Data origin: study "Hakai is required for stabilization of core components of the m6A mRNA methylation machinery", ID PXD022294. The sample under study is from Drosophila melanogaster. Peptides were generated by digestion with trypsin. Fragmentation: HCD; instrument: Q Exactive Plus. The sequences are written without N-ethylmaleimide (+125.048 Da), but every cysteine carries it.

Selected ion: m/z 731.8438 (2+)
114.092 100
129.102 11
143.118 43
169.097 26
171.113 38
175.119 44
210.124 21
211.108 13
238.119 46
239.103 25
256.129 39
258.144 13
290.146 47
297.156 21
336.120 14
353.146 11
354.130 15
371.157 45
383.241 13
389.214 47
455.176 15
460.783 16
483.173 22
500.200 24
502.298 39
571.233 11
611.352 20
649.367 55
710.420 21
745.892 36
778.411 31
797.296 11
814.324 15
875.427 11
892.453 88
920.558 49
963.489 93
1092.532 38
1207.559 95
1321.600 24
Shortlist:
1. [Acetyl]-VNDEANEFLVDR | about even
Measured neutral mass: 1461.673 Da
Ion assignments:
114.092 100 a1
129.102 11 ?
143.118 43 ?
169.097 26 ?
171.113 38 ?
175.119 44 y1
210.124 21 ?
211.108 13 ?
238.119 46 b2-H2O
239.103 25 b2-NH3
256.129 39 b2
258.144 13 ?
290.146 47 y2
297.156 21 ?
336.120 14 ?
353.146 11 b3-H2O
354.130 15 b3-NH3
371.157 45 b3
383.241 13 ?
389.214 47 y3
455.176 15 ?
460.783 16 ?
483.173 22 b4-NH3
500.200 24 b4
502.298 39 y4
571.233 11 b5
611.352 20 ?
649.367 55 y5
710.420 21 ?
745.892 36 ?
778.411 31 y6
797.296 11 b7-NH3
814.324 15 b7
875.427 11 y7-NH3
892.453 88 y7
920.558 49 ?
963.489 93 y8
1092.532 38 y9
1207.559 95 y10
1321.600 24 y11